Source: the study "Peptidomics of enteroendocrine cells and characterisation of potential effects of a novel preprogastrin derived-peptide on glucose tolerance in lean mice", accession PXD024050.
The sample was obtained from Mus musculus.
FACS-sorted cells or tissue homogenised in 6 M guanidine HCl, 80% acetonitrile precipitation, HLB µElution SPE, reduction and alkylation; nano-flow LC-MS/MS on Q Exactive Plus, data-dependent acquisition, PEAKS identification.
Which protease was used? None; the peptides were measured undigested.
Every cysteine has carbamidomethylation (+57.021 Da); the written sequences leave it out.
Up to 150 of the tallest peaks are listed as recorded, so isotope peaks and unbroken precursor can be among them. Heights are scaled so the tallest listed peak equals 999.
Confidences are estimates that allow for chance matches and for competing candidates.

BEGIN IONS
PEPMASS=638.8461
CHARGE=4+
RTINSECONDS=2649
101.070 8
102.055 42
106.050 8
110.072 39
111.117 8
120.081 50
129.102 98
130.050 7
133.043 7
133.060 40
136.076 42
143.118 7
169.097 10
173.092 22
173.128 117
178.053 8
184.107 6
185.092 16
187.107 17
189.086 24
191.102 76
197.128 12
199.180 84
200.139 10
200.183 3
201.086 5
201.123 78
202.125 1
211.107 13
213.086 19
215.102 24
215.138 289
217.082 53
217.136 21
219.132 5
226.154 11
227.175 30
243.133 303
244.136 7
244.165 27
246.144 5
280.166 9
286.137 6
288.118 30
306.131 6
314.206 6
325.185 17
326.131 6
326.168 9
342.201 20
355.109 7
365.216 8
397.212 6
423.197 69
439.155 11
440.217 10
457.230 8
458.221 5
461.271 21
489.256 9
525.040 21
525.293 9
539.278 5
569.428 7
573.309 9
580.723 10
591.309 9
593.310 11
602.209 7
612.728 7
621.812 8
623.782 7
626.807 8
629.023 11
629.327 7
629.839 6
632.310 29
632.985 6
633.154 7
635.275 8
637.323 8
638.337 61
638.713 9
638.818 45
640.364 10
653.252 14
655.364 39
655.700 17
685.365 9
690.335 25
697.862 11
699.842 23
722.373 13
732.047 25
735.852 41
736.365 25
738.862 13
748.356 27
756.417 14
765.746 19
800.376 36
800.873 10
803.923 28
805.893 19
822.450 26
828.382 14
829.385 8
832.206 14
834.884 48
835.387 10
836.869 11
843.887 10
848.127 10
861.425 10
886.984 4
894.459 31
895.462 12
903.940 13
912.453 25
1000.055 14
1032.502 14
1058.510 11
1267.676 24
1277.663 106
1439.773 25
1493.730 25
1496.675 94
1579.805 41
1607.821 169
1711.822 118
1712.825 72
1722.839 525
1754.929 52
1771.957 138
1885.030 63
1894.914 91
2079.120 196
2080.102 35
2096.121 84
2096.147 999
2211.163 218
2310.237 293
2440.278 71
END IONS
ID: LEVDPNIQAVRTQEKEQIKSLN
Posterior probability: 0.90
Theoretical neutral mass: 2551.3606 Da
Intensity explained: 48%
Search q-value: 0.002
Species: Mus musculus
Neutral mass: 2551.355 Da
What each peak is: 101.070 -> imm Q; 102.055 -> imm E; 133.060 -> y1; 173.128 -> int(SL-CO); 185.092 -> int(DP-CO); 187.107 -> int(VD-CO); 201.123 -> int(SL); 202.125 -> int(SL) isotope; 213.086 -> int(DP); 215.102 -> int(VD); 215.138 -> a2; 243.133 -> b2; 244.136 -> b2 isotope; 246.144 -> y2; 314.206 -> a3; 325.185 -> int(PNI); 342.201 -> b3; 457.230 -> b4; 461.271 -> y4; 629.023 -> y16+++; 822.450 -> y14++; 1000.055 -> y17++; 1754.929 -> y15-NH3; 1771.957 -> y15; 1885.030 -> y16; 2079.120 -> y18-NH3; 2096.147 -> y18; 2211.163 -> y19; 2310.237 -> y20